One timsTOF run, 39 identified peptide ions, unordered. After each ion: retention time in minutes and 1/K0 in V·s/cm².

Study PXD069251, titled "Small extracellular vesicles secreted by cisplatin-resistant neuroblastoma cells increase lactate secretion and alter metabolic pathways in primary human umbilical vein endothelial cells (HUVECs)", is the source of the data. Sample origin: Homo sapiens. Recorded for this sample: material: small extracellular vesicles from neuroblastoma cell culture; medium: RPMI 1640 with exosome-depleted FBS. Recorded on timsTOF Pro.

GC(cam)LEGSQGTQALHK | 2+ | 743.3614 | 11.6 min | 1.064
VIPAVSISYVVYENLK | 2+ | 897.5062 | 53.5 min | 1.211
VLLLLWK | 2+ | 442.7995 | 46.6 min | 0.791
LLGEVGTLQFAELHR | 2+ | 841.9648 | 38.7 min | 1.144
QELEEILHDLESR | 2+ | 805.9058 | 44.9 min | 1.084
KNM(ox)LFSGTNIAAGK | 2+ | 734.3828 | 20.5 min | 0.994
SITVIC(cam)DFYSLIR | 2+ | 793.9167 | 55.2 min | 1.043
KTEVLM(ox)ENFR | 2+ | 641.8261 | 16.8 min | 0.958
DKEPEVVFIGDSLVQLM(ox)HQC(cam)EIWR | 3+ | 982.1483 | 51.4 min | 1.039
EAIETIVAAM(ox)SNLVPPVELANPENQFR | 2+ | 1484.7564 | 53.0 min | 1.399
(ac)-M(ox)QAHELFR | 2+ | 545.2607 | 21.2 min | 0.895
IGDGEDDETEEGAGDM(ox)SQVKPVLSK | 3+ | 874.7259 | 20.9 min | 0.966
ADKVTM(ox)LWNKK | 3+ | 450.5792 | 14.1 min | 0.744
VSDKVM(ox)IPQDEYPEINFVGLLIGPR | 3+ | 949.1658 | 56.5 min | 1.033
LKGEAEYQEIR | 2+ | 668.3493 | 14.1 min | 0.966
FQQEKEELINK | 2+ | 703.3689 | 14.0 min | 0.985
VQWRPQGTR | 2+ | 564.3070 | 11.3 min | 0.881
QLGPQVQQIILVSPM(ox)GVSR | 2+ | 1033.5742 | 41.9 min | 1.196
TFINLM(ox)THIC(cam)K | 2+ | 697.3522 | 26.6 min | 1.005
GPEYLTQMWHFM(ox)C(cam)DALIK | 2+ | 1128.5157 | 47.1 min | 1.287
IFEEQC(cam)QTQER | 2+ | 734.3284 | 14.2 min | 0.988
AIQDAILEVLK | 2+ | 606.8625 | 49.2 min | 0.934
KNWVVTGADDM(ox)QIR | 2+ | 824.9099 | 21.3 min | 1.059
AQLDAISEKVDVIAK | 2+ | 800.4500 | 31.3 min | 1.094
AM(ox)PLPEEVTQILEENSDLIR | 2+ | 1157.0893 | 56.9 min | 1.270
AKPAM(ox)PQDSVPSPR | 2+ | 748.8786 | 12.0 min | 0.981
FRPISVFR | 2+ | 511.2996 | 25.9 min | 0.873
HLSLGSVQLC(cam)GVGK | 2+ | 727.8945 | 29.1 min | 1.031
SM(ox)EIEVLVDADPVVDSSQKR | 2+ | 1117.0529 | 37.1 min | 1.293
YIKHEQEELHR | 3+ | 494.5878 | 7.7 min | 0.770
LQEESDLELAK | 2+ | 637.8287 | 22.9 min | 0.989
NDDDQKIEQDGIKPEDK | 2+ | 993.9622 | 12.6 min | 1.120
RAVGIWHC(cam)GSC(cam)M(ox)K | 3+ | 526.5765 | 11.3 min | 0.828
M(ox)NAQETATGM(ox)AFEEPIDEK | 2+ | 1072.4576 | 25.6 min | 1.173
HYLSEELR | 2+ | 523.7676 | 15.5 min | 0.884
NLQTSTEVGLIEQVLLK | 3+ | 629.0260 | 56.1 min | 0.931
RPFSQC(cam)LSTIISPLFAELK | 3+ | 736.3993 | 54.9 min | 1.022
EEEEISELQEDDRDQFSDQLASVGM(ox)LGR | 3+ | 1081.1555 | 41.2 min | 1.037
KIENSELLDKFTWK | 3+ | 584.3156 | 32.9 min | 0.853